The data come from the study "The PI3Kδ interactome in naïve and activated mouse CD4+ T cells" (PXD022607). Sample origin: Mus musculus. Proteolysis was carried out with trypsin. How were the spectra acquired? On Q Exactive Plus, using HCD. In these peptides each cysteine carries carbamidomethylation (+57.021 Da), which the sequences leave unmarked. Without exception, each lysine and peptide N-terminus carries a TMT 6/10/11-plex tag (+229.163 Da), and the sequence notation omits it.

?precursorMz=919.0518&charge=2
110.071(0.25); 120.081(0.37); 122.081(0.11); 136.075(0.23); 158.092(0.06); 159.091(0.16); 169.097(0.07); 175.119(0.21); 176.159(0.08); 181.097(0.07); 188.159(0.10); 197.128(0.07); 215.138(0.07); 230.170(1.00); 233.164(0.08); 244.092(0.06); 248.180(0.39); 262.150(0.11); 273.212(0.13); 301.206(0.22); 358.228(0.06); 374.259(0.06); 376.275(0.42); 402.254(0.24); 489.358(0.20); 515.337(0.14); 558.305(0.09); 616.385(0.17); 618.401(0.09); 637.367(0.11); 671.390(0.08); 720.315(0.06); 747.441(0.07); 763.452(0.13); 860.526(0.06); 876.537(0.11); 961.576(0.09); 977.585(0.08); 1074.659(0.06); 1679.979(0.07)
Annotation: y1 +K (376.275); y2 +L (489.358); y3 +E (618.401); y4 +E (747.441); y5 +L (860.526); y6 +T (961.576); y7 +L (1074.659); b1 +A (301.206); b2 +T (402.254); b3 +L (515.337); b4 +T (616.385); b5 +F (763.452); b6 +L (876.537); b7 +T (977.585); a1 (273.212); a2 (374.259); internal TL-H2O (197.128); internal TL (215.138); Imm-F (120.081); cleaved tag (230.170)
Possible sequences: {"ATLTFLTLEELK": "very high"}
Mods: only the fixed ones | Chemical formula: C80[13C]8H147N15[15N]2O24 | Calculated mass: 1836.1014 Da | Error: -6.7 ppm | Share of listed intensity explained: 61% | Bonds covered: 11 of 11 | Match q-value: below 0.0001 | Protein match: Ubiquitin-associated and SH3 domain-containing protein A (Ubash3a, Q3V3E1) | Neutral mass: 1836.089 Da | Residues whose order the peaks leave open: none